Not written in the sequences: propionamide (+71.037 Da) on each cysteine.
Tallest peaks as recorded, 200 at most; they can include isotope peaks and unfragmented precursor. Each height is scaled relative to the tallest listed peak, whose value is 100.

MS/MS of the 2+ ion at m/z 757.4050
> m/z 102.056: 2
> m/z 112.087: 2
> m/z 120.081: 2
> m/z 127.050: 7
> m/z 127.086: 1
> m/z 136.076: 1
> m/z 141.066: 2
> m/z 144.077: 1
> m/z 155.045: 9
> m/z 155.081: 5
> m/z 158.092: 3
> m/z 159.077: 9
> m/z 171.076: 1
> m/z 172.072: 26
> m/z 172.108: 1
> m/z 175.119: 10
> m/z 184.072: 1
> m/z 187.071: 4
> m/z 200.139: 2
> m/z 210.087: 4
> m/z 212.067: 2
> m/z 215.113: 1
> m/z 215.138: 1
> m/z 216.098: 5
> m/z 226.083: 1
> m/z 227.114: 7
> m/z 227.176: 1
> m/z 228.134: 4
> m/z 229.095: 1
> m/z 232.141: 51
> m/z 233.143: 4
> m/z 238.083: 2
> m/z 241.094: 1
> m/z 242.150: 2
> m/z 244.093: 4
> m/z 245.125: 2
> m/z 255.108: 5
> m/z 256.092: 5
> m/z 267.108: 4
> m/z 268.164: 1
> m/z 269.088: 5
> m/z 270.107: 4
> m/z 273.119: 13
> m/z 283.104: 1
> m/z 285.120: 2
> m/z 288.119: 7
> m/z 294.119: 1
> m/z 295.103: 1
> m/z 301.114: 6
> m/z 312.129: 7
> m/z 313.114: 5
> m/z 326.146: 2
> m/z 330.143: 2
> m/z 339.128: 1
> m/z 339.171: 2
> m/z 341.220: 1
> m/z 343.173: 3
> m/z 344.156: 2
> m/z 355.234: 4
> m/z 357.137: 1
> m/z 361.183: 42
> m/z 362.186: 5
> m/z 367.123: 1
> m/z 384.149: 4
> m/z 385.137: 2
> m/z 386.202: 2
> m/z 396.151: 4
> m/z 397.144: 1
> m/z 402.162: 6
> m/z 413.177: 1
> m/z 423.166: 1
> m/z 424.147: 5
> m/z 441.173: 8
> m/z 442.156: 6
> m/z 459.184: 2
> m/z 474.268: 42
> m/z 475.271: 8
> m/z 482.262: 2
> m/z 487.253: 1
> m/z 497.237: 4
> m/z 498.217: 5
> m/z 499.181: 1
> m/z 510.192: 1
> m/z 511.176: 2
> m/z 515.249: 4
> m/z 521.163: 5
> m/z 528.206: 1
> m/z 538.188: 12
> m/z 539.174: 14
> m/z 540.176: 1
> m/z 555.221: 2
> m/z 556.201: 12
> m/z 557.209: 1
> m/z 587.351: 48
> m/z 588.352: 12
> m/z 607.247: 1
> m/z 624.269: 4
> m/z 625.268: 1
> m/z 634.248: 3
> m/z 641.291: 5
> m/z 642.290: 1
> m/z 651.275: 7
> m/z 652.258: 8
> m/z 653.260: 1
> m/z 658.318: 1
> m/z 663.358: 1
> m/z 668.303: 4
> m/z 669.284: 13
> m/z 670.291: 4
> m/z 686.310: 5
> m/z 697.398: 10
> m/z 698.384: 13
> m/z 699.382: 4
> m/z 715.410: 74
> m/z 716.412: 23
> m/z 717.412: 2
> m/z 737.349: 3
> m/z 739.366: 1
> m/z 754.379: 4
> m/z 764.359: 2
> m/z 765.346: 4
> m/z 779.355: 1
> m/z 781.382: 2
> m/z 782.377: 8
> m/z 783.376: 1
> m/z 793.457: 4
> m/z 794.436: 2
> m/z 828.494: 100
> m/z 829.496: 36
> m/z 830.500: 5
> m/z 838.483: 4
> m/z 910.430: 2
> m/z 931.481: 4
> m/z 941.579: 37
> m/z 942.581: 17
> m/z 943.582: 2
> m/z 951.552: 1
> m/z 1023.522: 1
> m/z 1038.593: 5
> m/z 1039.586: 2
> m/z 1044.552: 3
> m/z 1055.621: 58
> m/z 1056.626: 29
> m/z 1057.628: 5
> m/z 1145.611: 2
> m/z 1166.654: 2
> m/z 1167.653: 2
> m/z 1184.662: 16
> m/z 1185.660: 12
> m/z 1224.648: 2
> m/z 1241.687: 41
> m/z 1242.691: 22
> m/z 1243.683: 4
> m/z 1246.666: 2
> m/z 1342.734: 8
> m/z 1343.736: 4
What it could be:
- GNTGENLLQLLEGR (0.99)
Molecular formula: C63H108N20O23
Calculated mass: 1512.7896 Da
Precursor error: +3.8 ppm
Matched intensity: 82%
Backbone bonds with an ion: 12 of 13
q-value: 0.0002
Observed mass: 1512.795 Da
Stretches of unproven order: G1-N2
Annotated peaks:
102.06  immonium E
112.09  immonium R-NH3
141.07  int TG-H2O
144.08  a2
155.05  b2-NH3
158.09  y1-NH3
159.08  int TG
172.07  b2
175.12  y1
187.07  int GE
200.14  int NL-CO
215.11  y2-NH3
216.10  int NT
226.08  int EN-H2O
227.18  int LL
228.13  int NL
232.14  y2
233.14  y2 M+1
242.15  int LQ
244.09  int EN
245.13  a3
255.11  b3-H2O
256.09  b3-NH3
270.11  int TGE-H2O
273.12  b3
283.10  int GEN-H2O
288.12  int TGE
301.11  int GEN
312.13  b4-H2O
313.11  b4-NH3
330.14  b4
341.22  int NLL
343.17  y3-H2O
344.16  y3-NH3
355.23  int LLQ
361.18  y3
362.19  y3 M+1
402.16  int NTGE
441.17  b5-H2O
442.16  b5-NH3
459.18  b5
474.27  y4
475.27  y4 M+1
555.22  b6-H2O
556.20  b6-NH3
557.21  b6-NH3 M+1
587.35  y5
588.35  y5 M+1
658.32  a7
663.36  y12-NH3²⁺
668.30  b7-H2O
669.28  b7-NH3
670.29  b7-NH3 M+1
686.31  b7
697.40  y6-H2O
698.38  y6-NH3
699.38  y6-NH3 M+1
715.41  y6
716.41  y6 M+1
717.41  y6 M+2
781.38  b8-H2O
828.49  y7
829.50  y7 M+1
830.50  y7 M+2
910.43  b9-NH3
941.58  y8
942.58  y8 M+1
943.58  y8 M+2
1038.59  y9-NH3
1055.62  y9
1056.63  y9 M+1
1057.63  y9 M+2
1166.65  y10-H2O
1167.65  y10-H2O M+1
1184.66  y10
1185.66  y10 M+1
1224.65  y11-NH3
1241.69  y11
1242.69  y11 M+1
1243.68  y11 M+2
1342.73  y12
1343.74  y12 M+1

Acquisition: Protease: trypsin. Measurements were performed with Q Exactive as the instrument.